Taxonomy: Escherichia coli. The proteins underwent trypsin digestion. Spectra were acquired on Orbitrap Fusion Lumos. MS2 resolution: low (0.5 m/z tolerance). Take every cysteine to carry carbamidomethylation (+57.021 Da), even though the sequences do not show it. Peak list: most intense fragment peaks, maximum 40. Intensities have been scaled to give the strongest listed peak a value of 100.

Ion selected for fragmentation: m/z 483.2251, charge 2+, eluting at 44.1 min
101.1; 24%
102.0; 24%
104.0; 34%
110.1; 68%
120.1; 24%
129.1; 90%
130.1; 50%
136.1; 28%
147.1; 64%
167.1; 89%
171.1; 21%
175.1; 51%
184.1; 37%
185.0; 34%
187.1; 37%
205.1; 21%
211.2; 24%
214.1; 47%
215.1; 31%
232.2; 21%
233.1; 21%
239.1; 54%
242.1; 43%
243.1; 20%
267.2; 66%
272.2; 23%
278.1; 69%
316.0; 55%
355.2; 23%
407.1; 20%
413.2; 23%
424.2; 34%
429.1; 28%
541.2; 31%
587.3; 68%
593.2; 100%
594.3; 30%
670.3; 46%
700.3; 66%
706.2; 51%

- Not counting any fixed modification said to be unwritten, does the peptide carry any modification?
  No modification to report.

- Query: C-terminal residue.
  Lysine, written K.

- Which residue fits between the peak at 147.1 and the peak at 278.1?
  The step is 131.0; methionine (M) has residue mass 131.0 and matches it.

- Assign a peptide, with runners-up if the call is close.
  QMLGEEMK
P(correct): 0.99

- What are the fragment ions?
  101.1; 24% a1
102.0; 24% unassigned
104.0; 34% immonium M
110.1; 68% unassigned
120.1; 24% unassigned
129.1; 90% y1-H2O
130.1; 50% unassigned
136.1; 28% unassigned
147.1; 64% y1
167.1; 89% unassigned
171.1; 21% unassigned
175.1; 51% unassigned
184.1; 37% unassigned
185.0; 34% unassigned
187.1; 37% unassigned
205.1; 21% unassigned
211.2; 24% unassigned
214.1; 47% unassigned
215.1; 31% unassigned
232.2; 21% a2
233.1; 21% unassigned
239.1; 54% unassigned
242.1; 43% b2-H2O
243.1; 20% unassigned
267.2; 66% unassigned
272.2; 23% unassigned
278.1; 69% y2
316.0; 55% unassigned
355.2; 23% b3-H2O
407.1; 20% y3
413.2; 23% b4-NH3
424.2; 34% unassigned
429.1; 28% unassigned
541.2; 31% unassigned
587.3; 68% unassigned
593.2; 100% y5
594.3; 30% y5 13C
670.3; 46% unassigned
700.3; 66% unassigned
706.2; 51% y6

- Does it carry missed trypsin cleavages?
  Zero missed sites.

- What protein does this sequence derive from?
  Malate synthase A (aceB, P08997), residues 481 to 488.